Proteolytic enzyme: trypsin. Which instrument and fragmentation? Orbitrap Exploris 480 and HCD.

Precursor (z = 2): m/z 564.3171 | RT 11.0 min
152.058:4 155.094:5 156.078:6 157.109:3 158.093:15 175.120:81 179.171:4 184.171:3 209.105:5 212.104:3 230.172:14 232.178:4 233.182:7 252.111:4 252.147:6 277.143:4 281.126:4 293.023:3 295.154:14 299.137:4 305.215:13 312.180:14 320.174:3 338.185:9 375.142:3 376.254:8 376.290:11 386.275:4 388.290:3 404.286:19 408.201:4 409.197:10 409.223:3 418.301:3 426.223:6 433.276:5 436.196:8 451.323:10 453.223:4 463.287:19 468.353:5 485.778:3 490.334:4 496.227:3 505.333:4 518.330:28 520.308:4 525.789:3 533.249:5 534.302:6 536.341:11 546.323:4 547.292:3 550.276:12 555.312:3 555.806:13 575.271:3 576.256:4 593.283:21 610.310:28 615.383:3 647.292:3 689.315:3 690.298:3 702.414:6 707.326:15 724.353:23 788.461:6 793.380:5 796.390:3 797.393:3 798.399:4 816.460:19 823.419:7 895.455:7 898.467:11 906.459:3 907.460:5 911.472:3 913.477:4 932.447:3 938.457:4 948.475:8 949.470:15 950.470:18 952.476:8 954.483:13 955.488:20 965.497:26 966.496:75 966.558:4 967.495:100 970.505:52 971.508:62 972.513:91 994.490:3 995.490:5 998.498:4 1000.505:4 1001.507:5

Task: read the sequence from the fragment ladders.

The precursor ion (m/z 564.3171, charge 2+) has a neutral mass of 1126.620 Da.

y ions: C-terminus first, starting mass water plus a proton (19.018):
y1 175.120: +156.102 = R
y2 312.180: +137.060 = H
y3 426.223: +114.043 = N
y5 610.310: +184.087 = a gap that fits P + S (order open)
y6 724.353: +114.043 = N
Beyond the last y ion, up to the whole peptide (MH+): 403.27 = V with the terminal +304.21

b ions read from the N-terminal end; the starting point is a proton (1.007):
b1 404.286: +403.279 = V with the terminal +304.21
b2 518.330: +114.044 = N
b3 615.383: +97.053 = P
b4 702.414: +87.031 = S
b5 816.460: +114.046 = N
From: last b ion; to: whole peptide (MH+ - H2O); difference: 293.16 = a gap that fits H + R (order open)

Answer: the peptide is [TMTpro]-VNPSNHR, with calculated mass 1126.617 Da.

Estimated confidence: 90%
Matched peaks: 175.12 y1; 518.33 b2; 610.31 y5; 724.35 y6; 593.28 y5-NH3; 816.46 b5; 404.29 b1; 707.33 y6-NH3; 158.09 y1-NH3; 295.15 y2-NH3; 312.18 y2; 305.22 cleaved tag; 555.81 precursor-NH3++; 376.29 a1; 409.20 y3-NH3; 436.20 int(PSNH); 426.22 y3; 702.41 b4; 788.46 a5; 299.14 int(NPS); 490.33 a2; 281.13 int(NPS-H2O); 555.31 precursor-H2O++; 157.11 y1-H2O; 496.23 y4-NH3; 615.38 b3